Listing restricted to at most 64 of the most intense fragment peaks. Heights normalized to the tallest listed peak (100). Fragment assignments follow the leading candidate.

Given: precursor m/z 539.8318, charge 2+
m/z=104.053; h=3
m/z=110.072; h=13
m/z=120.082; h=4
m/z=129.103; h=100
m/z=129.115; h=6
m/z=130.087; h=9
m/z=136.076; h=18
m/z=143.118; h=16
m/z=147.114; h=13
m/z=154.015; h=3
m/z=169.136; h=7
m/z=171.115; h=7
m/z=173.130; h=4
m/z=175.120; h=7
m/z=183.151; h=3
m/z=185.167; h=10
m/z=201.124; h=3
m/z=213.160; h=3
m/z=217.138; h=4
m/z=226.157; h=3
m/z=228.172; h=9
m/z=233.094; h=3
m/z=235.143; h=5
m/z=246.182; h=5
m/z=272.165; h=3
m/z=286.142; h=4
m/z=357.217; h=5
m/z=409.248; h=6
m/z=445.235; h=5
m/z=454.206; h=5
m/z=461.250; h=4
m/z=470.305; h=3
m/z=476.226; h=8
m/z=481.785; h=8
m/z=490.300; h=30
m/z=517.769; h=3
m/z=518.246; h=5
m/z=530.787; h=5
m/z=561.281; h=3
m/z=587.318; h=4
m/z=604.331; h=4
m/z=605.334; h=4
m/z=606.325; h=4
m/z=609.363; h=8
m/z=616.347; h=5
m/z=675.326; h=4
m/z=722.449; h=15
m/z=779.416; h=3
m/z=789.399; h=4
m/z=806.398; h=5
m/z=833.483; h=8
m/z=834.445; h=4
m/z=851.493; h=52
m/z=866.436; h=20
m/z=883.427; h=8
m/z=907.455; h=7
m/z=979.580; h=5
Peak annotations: y1 (147.114) | y2 (246.182) | y3 (409.248) | y5 (609.363) | y6 (722.449) | y7 (851.493) | y8 (979.580) | y8++ (490.300) | b2 (228.172) | b3 (357.217) | b4 (470.305) | b7 (833.483) | y1-H2O (129.103) | y1-NH3 (130.087) | y8-NH3++ (481.785) | imm(Y) (136.076)
Best hit: VKELSLYVK
Probability: 0.99
Elemental formula: C51H87N11O14
Matched intensity: 57%
Source protein: ABC transporter (DEACI_0589, A0A8S0W3B1)
Order not fixed by the main ion series: S5-L6

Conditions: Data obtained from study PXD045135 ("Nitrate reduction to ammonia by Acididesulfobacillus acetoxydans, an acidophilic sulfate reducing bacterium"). The biological source of the sample is Acididesulfobacillus acetoxydans. The sample: strain: DSM 29876; material: cells; medium: anoxic basal medium with glycerol and yeast extract; time: mid-exponential phase; treatment: nitrate as electron acceptor (20 mM nitrate). The sample was digested using trypsin. The peptide ions were fragmented by HCD; the mass spectrometer was Orbitrap Exploris 480.